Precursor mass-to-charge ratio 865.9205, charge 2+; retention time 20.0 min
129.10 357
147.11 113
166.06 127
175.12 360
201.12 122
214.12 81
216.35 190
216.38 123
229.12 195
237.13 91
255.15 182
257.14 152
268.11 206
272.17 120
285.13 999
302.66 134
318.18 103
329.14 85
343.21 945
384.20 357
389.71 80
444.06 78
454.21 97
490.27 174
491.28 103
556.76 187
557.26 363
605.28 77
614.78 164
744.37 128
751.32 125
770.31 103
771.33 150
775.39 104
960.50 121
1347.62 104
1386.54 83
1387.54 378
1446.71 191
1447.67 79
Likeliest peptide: FHVEEEGKGLDATGNK
How sure: 0.90
Monoisotopic mass: 1729.8271 Da
Error: -0.4 ppm
Bonds covered: 7 of 15
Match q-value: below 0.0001
From protein: Phosphoglycerate kinase (EmuJ_001043100, A0A068YDR2)
Protein positions: 122-137
Residues whose order the peaks leave open: F1-H2, G7-K8, G9-D11, A12-T13, G14-N15
Peak labels:
129.10  y1-H2O
147.11  y1
257.14  a2
285.13  b2
318.18  y3
384.20  b3
490.27  y5
771.33  b6
775.39  y8
960.50  y10
1347.62  y13
1446.71  y14

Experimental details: Species sampled: Echinococcus multilocularis. Sample conditions: material: metacestode vesicle tissue; method: nanoLC C18, Q Exactive, data-dependent label-free. Peptides were generated by digestion with trypsin. The experiment used HCD for fragmentation.